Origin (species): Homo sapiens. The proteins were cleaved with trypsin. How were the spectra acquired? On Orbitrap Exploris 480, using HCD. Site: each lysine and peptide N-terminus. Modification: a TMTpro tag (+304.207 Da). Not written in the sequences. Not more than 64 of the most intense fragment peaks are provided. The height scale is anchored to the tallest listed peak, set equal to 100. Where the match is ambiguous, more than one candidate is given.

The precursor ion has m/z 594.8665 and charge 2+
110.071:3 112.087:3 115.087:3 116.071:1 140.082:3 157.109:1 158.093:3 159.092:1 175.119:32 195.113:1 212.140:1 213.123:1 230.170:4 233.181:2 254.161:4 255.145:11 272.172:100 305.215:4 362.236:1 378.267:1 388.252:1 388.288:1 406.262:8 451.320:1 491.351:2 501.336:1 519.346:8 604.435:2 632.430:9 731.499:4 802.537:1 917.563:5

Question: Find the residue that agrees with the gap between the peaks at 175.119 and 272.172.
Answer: Between the peaks lies a gap of 97.053, matching proline (P), for which the residue mass is 97.053.

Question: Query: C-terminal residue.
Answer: R, that is, arginine.

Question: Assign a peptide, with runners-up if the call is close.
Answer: TLLVADPR, probability 99%

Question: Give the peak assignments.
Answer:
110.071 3 unassigned
112.087 3 imm. R-NH3
115.087 3 unassigned
116.071 1 unassigned
140.082 3 unassigned
157.109 1 y1-H2O
158.093 3 y1-NH3
159.092 1 unassigned
175.119 32 y1
195.113 1 unassigned
212.140 1 unassigned
213.123 1 unassigned
230.170 4 unassigned
233.181 2 unassigned
254.161 4 y2-H2O
255.145 11 y2-NH3
272.172 100 y2
305.215 4 cleaved tag
362.236 1 unassigned
378.267 1 a1
388.252 1 unassigned
388.288 1 unassigned
406.262 8 b1
451.320 1 unassigned
491.351 2 a2
501.336 1 b2-H2O
519.346 8 b2
604.435 2 a3
632.430 9 b3
731.499 4 b4
802.537 1 b5
917.563 5 b6

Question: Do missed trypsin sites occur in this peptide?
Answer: None.

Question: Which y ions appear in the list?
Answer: y1 and y2.

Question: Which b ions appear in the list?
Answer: b1, b2, b3, b4, b5 and b6.